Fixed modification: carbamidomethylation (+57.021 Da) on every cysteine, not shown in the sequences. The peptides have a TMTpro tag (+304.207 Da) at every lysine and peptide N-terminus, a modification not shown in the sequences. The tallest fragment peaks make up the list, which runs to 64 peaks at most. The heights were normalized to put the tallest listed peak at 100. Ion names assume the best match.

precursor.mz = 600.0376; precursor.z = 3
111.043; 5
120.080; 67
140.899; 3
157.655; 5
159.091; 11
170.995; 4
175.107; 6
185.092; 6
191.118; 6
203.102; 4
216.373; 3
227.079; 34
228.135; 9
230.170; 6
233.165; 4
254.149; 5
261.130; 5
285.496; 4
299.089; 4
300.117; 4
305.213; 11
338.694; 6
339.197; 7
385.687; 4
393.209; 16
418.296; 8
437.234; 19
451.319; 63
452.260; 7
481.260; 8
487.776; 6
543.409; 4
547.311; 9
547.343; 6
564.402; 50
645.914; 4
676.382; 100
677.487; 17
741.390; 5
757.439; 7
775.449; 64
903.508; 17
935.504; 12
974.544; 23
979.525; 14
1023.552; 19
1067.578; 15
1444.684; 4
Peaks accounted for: y1 = 451.319, y2 = 564.402, y3 = 677.487, b1 = 418.296, b2 = 547.343, b3 = 676.382, b4 = 775.449, b5 = 903.508, b6 = 974.544, b4-H2O = 757.439, int. VQ = 228.135, immonium F = 120.080, tag ion = 305.213
Peptide matches:
* LEEVQAFLLK: 99%
Elemental formula: C72[13C]14H142N14[15N]4O22
Calculated monoisotopic mass: 1797.0897 Da
Share of listed intensity explained: 62%
Neutral mass: 1797.091 Da
Order taken from the database: none

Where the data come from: Protease used: trypsin. Source instrument: Orbitrap Exploris 480. Fragment peaks have been charge-reduced to 1+ wherever their charge could be determined.